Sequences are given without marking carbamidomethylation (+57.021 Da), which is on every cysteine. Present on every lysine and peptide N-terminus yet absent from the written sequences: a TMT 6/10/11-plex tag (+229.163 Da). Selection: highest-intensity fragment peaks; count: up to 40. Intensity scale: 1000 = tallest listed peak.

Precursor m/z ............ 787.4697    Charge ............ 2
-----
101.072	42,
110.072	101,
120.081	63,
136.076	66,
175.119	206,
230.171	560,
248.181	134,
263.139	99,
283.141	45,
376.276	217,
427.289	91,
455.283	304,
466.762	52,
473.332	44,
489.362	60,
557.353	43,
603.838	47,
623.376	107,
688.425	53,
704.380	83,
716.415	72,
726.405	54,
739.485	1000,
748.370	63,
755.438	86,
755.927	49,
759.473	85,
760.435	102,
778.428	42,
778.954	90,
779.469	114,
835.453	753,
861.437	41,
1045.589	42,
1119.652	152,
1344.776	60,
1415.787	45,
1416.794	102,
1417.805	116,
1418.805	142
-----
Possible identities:
1. PQPAPDPLLLQR (75%)
Annotated peaks:
175.119  y1
739.485  y6
1119.652  y10
455.283  b2
623.376  b4
835.453  b6
1045.589  b8
427.289  a2
778.954  precursor-NH3(2+)
101.072  imm(Q)
230.171  cleaved tag

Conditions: This one is from Rattus norvegicus. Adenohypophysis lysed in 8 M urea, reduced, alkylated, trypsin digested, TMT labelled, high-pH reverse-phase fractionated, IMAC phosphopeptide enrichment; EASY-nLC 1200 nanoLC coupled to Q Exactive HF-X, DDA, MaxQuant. Experimental condition: material: adenohypophysis; multiplexed conditions: negative control and GnRH (gonadorelin) treated. The peptides result from digestion with trypsin. The fragmentation method was HCD.